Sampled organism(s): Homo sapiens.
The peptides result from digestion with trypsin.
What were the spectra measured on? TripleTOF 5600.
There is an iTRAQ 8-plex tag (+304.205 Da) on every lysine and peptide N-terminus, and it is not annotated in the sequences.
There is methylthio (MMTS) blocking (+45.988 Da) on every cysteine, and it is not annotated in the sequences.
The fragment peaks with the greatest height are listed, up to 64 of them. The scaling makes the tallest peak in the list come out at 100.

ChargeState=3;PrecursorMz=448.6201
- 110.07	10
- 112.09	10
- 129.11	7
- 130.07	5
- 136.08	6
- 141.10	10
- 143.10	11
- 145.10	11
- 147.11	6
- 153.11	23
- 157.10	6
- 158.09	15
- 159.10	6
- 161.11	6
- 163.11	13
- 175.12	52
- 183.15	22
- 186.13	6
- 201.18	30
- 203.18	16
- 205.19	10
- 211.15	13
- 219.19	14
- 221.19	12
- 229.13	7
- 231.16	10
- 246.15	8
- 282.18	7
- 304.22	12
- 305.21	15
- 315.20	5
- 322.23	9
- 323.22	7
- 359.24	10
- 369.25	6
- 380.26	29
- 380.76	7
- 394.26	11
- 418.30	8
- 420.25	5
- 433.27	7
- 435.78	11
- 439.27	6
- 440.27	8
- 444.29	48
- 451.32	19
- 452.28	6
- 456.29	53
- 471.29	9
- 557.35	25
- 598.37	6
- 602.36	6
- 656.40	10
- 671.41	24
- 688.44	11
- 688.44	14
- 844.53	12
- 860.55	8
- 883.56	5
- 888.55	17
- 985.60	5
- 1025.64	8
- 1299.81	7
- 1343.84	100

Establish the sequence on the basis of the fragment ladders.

Precursor record: m/z 448.6201 | charge 3+ | neutral mass 1342.838 Da.

y ladder, read from the C-terminal end, beginning with water plus a proton (19.018):
y1 175.12: +156.10 = R
y2 246.15: +71.03 = A
y3 359.24: +113.09 = L/I
y4 456.29: +97.05 = P
y5 557.35: +101.06 = T
y6 656.40: +99.05 = V
Last y ion to whole peptide (MH+): 687.45 = an open gap

b series, N-terminal end first, starting from the mass of a proton (1.007):
b ion 688.44: +687.43 = an open gap
b ion 888.55: +200.11 = a gap that could be L/I + S, or T + V
b ion 985.60: +97.05 = P
Delta (MH+ - H2O - last b): 340.24 = an open gap

These steps get as far as [687.43]VTPLAR, leaving the gaps open. Any L could be I.

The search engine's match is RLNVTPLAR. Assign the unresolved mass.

(+304.21)-RLN weighs 687.433, for the gap of 687.43.
The whole peptide comes to 1342.835 Da, against 1342.838 measured.

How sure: very high
Peak annotations:
| m/z | ion |
|---|---|
| 175.12 | y1 |
| 246.15 | y2 |
| 359.24 | y3 |
| 456.29 | y4 |
| 557.35 | y5 |
| 656.40 | y6 |
| 231.16 | b1(2+) |
| 688.44 | b3 |
| 394.26 | b4(2+) |
| 888.55 | b5 |
| 985.60 | b6 |
| 158.09 | y1-NH3 |
| 229.13 | y2-NH3 |
| 439.27 | y4-NH3 |
| 433.27 | y8-H2O(2+) |
| 671.41 | b3-NH3 |
| 435.78 | b5-H2O(2+) |
| 860.55 | a5 |
| 1343.84 | p |
| 305.21 | tag ion |